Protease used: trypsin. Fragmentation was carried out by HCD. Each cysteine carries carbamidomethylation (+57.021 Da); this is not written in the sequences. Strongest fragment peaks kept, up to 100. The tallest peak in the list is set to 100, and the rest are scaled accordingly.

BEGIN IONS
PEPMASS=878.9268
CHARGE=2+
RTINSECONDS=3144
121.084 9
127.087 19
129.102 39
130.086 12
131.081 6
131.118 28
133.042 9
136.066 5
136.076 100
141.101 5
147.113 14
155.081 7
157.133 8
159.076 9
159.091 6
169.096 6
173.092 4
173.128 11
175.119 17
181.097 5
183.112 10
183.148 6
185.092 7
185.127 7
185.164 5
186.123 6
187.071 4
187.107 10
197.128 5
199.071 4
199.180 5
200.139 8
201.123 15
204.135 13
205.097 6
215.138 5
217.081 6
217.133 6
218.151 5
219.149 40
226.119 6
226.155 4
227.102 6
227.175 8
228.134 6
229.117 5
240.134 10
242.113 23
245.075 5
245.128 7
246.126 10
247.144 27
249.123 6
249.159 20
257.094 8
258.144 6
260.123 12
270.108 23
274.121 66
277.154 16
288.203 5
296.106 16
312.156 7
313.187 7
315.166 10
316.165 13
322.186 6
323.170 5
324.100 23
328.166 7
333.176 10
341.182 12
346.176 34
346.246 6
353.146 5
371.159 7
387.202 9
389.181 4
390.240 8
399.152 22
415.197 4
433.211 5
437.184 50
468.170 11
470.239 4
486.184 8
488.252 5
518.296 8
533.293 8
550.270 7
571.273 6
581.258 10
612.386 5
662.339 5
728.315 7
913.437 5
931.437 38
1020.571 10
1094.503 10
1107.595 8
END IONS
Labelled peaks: 147.113: y1 | 204.135: y2 | 333.176: y3 | 533.293: y5 | 662.339: y6 | 389.181: y7++ | 931.437: y9 | 1094.503: y10 | 274.121: b2 | 437.184: b3 | 550.270: b4 | 129.102: y1-H2O | 130.086: y1-NH3 | 186.123: y2-H2O | 187.107: y2-NH3 | 315.166: y3-H2O | 913.437: y9-H2O | 246.126: a2 | 270.108: internal PGD | 390.240: internal YIL | 399.152: internal PGDE | 486.184: internal PGDES | 133.042: immonium C(cam) | 136.076: immonium Y
ID: ICYILYPGDESIEGK (99%)
Modifications: only the fixed ones | Chemical formula: C79H121N17O26S | Monoisotopic mass: 1755.8389 Da | Backbone bonds with an ion: 11 of 14 | Precursor neutral mass: 1755.839 Da